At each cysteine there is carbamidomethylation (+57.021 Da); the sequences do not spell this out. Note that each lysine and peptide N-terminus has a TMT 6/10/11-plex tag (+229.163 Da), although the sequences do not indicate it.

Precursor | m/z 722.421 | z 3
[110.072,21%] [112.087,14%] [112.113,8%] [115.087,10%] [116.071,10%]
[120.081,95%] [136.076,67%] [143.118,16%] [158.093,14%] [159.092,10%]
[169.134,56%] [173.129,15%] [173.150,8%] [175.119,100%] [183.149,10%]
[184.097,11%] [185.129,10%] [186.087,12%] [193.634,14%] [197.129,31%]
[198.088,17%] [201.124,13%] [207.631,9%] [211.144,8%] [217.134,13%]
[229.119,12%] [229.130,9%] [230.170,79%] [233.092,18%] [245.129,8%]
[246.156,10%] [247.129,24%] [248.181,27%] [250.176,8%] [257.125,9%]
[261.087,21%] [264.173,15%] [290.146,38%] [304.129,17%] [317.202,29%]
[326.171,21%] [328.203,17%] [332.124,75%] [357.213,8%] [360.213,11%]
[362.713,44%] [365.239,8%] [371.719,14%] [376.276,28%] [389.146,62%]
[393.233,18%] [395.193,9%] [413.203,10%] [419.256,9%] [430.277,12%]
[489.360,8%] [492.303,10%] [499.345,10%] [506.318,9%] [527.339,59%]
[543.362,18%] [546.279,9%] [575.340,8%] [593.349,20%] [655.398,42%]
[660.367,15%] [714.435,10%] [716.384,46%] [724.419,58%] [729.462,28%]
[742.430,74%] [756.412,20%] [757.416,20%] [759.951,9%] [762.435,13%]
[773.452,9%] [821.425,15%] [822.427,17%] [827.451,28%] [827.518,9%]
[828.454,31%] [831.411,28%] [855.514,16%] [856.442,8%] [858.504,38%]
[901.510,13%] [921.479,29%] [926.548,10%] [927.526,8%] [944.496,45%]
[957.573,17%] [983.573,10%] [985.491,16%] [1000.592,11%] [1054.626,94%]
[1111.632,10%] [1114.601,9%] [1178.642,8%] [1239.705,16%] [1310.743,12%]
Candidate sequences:
1. SPLQSIAGQPVESVLAIAR	confident, 99%
Elemental formula: C93[13C]4H166N25[15N]O29 | Calculated mass: 2164.2419 Da | Protein match: inositol-phosphate phosphatase (Synpcc7942_0173, Q31RW4) | Taxon: Synechococcus elongatus | Observed mass: 2164.241 Da
Peak annotations: 175.119 -> y1, 246.156 -> y2, 430.277 -> y4, 543.362 -> y5, 729.462 -> y7, 365.239 -> y7^2+, 858.504 -> y8, 957.573 -> y9, 1054.626 -> y10, 1239.705 -> y12, 1310.743 -> y13, 317.202 -> b1, 527.339 -> b3, 655.398 -> b4, 742.430 -> b5, 855.514 -> b6, 926.548 -> b7, 983.573 -> b8, 1111.632 -> b9, 158.093 -> y1-NH3, 229.130 -> y2-NH3, 724.419 -> b5-H2O, 499.345 -> a3, 714.435 -> a5, 827.518 -> a6, 257.125 -> int AGQ, 326.171 -> int PVE, 413.203 -> int PVES, 112.087 -> immonium R-NH3, 230.170 -> cleaved tag

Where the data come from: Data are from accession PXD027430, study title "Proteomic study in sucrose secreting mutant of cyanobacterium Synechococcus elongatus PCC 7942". Organism(s): Synechococcus elongatus PCC 7942 = FACHB-805. Recorded for this sample: strain: PCC 7942. Protease used: trypsin. What were the spectra measured on? Q Exactive HF.